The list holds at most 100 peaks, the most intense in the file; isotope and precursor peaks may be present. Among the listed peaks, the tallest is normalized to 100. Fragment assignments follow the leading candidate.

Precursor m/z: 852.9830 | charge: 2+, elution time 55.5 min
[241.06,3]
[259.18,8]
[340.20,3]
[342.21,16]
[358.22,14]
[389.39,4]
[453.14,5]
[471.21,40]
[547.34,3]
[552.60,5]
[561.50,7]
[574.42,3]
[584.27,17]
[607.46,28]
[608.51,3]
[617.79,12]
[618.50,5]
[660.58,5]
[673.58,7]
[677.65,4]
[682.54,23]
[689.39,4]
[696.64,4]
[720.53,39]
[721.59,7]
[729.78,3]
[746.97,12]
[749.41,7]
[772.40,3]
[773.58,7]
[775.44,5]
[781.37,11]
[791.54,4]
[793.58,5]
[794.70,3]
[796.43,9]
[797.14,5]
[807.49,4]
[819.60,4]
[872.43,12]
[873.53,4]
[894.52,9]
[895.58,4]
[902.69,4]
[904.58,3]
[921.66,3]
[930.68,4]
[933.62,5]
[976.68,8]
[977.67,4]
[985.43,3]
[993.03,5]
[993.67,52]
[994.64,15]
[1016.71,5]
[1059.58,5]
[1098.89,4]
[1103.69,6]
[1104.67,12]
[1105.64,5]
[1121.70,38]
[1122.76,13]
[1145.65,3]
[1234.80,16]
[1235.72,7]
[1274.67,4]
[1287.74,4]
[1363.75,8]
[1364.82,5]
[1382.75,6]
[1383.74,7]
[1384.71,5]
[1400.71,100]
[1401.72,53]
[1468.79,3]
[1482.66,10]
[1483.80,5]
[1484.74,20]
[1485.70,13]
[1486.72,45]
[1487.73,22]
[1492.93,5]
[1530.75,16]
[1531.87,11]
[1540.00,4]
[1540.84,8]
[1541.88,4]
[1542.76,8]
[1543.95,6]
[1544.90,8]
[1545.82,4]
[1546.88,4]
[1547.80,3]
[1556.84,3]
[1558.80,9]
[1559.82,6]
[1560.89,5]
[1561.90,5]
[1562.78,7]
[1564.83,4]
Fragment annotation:
y2 +K(itraq8)R: 607.46
y3 +I: 720.53
y5 +C(cam)I: 993.67
y6 +Q: 1121.70
y7 +L: 1234.80
y7++: 617.79
y8 +E: 1363.75
y8++: 682.54
y9 +E: 1492.93
y9++: 746.97
y10++ +V: 796.43
b3 +(ac)-AVE: 342.21
b4 +E: 471.21
b5 +L: 584.27
b7 +QC(cam): 872.43
b8 +I: 985.43
b10 +IK(itraq8): 1530.75
y5-NH3: 976.68
y6-H2O: 1103.69
y6-NH3: 1104.67
b4-H2O: 453.14
y2 13C: 608.51
y3 13C: 721.59
b7 13C: 873.53
y5-NH3 13C: 977.67
y5 13C: 994.64
y6-NH3 13C: 1105.64
y6 13C: 1122.76
y7 13C: 1235.72
y8 13C: 1364.82
b10 13C: 1531.87
Peptide call: (ac)-AVEELQC(cam)IIK(itraq8)R
How sure: very strong, 99%
Modifications: acetylation on the N-terminus, carbamidomethylation on C7 and an iTRAQ 8-plex tag on K10
Chemical formula: C67[13C]7H129N20[15N]O22S
Bonds covered: 10 of 10
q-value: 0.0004
Source protein: FKBP-associated protein, isoform CRA_a (Glmn, A6KPI8)
Residues: 2-12
Order not shown by the fragments: none

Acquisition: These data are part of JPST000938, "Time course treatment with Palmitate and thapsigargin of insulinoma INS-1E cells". In terms of species, the sample is from Rattus rattus. Protein digestion was performed with trypsin. Run on LTQ Orbitrap Velos, fragmented with CID. Expect fragment mass errors of up to 0.5 m/z.